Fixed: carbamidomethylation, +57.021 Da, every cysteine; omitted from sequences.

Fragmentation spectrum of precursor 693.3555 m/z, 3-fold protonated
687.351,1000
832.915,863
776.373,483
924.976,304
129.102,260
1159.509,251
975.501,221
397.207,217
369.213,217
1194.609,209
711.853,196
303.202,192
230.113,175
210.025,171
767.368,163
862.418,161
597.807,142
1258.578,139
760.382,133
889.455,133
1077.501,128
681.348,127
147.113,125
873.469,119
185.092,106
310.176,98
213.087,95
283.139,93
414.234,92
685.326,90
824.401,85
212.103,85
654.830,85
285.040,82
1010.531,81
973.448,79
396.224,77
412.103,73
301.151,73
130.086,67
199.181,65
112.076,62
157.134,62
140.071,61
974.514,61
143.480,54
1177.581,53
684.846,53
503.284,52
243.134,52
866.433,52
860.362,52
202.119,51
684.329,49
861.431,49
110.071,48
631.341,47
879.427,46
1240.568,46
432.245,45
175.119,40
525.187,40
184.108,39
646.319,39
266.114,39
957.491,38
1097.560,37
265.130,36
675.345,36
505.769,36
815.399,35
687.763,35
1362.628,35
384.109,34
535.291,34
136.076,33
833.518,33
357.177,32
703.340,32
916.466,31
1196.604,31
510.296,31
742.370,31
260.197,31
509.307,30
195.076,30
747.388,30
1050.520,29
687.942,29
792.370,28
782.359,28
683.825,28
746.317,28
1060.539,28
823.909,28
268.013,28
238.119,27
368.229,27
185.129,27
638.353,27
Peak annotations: {"imm. H": 110.071, "y1-H2O": 129.102, "y1-NH3": 130.086, "y1": 147.113, "int(AI-CO)": 157.134, "int(PS)": 185.092, "int(AI)": 185.129, "a2": 202.119, "b2-H2O": 212.103, "b2-NH3": 213.087, "b2": 230.113, "int(IE)": 243.134, "b3-H2O": 283.139, "b3": 301.151, "y2": 303.202, "int(IEN)": 357.177, "b4-H2O": 396.224, "b4-NH3": 397.207, "b4": 414.234, "y3": 432.245, "y4": 503.284, "y8++": 505.769, "b5-H2O": 509.307, "b5-NH3": 510.296, "y10++": 597.807, "y5": 631.341, "b6-H2O": 638.353, "y11-NH3++": 646.319, "y11++": 654.830, "precursor-H2O+++": 687.351, "y12-NH3++": 703.340, "y12++": 711.853, "y6-H2O": 742.370, "y6": 760.382, "y13-H2O++": 767.368, "y13++": 776.373, "b15-NH3++": 815.399, "b15++": 823.909, "y14-NH3++": 824.401, "y14++": 832.915, "b8-H2O": 866.433, "y7": 873.469, "b16-H2O++": 879.427, "y15++": 889.455, "y16-NH3++": 916.466, "y16++": 924.976, "y17++": 975.501, "y8": 1010.531, "b10-H2O": 1050.520, "y9": 1097.560, "y10-NH3": 1177.581, "y10": 1194.609}
ID: QTAIIENNPSHLEQAEK[Formyl]K
Match confidence: 90%
Formula: C88H144N26O32 | Calculated mass: 2077.0440 Da | Mass error: +0.3 ppm | Intensity explained: 69% | Bond coverage: 17 of 17 | Protein: Chromosome condensation protein dpy-27 (dpy-27, P48996) | Position in protein: 935-952 | Observed mass: 2077.045 Da | Stretches of unproven order: none

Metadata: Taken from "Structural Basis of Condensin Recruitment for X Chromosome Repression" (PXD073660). Derived from Caenorhabditis elegans. Sample details: treatment: BS3 cross-linking; dose: 0.5 mM BS3; extract: in-gel trypsin digest of cross-linked bands. Enzymatic digestion was performed using trypsin. The mass spectrometer was Orbitrap Ascend.